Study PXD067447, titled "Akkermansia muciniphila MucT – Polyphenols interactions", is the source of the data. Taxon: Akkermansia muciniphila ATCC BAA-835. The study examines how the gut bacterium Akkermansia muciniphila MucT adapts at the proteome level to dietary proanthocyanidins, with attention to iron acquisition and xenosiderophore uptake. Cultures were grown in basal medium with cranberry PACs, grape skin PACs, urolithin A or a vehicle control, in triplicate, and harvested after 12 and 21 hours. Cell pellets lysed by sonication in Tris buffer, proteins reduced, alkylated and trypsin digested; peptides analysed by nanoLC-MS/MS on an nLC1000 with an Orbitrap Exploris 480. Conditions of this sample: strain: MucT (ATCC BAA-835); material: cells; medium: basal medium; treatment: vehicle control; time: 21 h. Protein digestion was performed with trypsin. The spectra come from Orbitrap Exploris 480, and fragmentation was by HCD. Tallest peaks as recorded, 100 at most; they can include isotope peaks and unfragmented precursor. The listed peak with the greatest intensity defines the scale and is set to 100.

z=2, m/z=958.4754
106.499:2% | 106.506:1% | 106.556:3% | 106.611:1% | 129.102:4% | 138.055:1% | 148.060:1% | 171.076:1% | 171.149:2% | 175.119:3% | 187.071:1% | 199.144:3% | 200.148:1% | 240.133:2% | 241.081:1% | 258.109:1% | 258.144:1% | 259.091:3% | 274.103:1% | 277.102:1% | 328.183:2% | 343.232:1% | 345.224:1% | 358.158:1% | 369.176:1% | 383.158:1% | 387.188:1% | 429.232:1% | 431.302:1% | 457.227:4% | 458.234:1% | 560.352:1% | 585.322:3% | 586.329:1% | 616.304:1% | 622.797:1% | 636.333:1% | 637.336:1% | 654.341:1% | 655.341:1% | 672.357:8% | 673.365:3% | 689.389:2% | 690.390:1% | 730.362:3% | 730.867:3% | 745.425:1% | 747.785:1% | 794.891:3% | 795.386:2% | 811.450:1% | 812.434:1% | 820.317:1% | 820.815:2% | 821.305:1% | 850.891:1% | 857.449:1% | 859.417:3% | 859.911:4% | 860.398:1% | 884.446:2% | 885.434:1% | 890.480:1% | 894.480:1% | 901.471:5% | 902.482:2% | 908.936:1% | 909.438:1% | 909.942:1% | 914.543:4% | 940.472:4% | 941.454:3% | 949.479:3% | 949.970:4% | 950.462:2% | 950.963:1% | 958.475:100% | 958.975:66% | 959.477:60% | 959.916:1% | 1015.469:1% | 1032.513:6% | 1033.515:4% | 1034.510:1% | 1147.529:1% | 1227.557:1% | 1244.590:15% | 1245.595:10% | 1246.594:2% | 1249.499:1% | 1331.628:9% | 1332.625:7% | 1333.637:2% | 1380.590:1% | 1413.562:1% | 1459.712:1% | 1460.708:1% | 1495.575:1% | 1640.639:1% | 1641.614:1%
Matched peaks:
171.149,a2
175.119,y1
199.144,b2
200.148,b2 isotope
240.133,internal-EK-H2O
241.081,internal-EE-H2O
258.144,internal-EK
259.091,internal-EE
328.183,b3
358.158,internal-VEE
369.176,internal-EEK-H2O
387.188,internal-EEK
429.232,a4
431.302,y3
457.227,b4
458.234,b4 isotope
560.352,y4
585.322,b5
586.329,b5 isotope
622.797,y10^2
654.341,b6-H2O
655.341,b6-H2O isotope
672.357,b6
673.365,b6 isotope
689.389,y5
690.390,y5 isotope
730.362,y12^2
730.867,y12^2 isotope
794.891,y13^2
795.386,y13^2 isotope
850.891,y14-NH3^2
859.417,y14^2
859.911,y14^2 isotope
884.446,b8
901.471,y7
902.482,y7 isotope
908.936,y15^2
909.438,y15^2 isotope
909.942,y15^2 2nd isotope
949.479,p-H2O^2
949.970,p-NH3^2
958.475,p^2
958.975,p^2 isotope
959.477,p^2 2nd isotope
1015.469,b9
1032.513,y8
1033.515,y8 isotope
1034.510,y8 2nd isotope
1147.529,y9
1227.557,b11
1244.590,y10
1245.595,y10 isotope
1246.594,y10 2nd isotope
1331.628,y11
1332.625,y11 isotope
1333.637,y11 2nd isotope
1459.712,y12
1460.708,y12 isotope
Ranked matches:
#1 VVEEKSPDMPDEEKKR | 99%
PTMs: none
Precursor mass error: +0.3 ppm
Backbone bonds with an ion: 13 of 15
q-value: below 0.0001
From protein: Arginine--tRNA ligase (argS, B2UPU8)
Location: 414-429
Protein's organism: Akkermansia muciniphila
Precursor neutral mass: 1914.936 Da
Stretches of unproven order: P10-D11